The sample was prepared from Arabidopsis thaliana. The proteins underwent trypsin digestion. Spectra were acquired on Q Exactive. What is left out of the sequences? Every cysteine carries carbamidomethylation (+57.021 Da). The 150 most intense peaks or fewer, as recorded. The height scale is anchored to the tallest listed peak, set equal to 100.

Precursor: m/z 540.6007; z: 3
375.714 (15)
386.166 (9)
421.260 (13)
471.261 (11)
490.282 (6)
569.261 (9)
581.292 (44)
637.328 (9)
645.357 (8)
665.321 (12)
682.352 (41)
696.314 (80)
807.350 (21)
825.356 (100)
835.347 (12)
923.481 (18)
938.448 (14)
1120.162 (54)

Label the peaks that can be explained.
- y3+ +VFR, 421.260
- y4+ +C, 581.292
- y5+ +D, 696.314
- y6+ +E, 825.356
- y7+ +I, 938.448
- b4+, 471.261
- b6+ +PN, 682.352
- y6-H2O+, 807.350
- b6-NH3+, 665.321
- internal PNIED, 569.261

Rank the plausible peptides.
IKDNPNIEDCVFR
Posterior probability: 99%

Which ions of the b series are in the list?
b4 and b6.

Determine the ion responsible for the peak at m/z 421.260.
The annotation at m/z 421.260 is y3+, which stands for the last 3 residues (VFR), charge 1+.

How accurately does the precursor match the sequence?
The mass error is +1.8 ppm, as the calculated m/z is 540.5997.

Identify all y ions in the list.
y3, y4, y5, y6 and y7.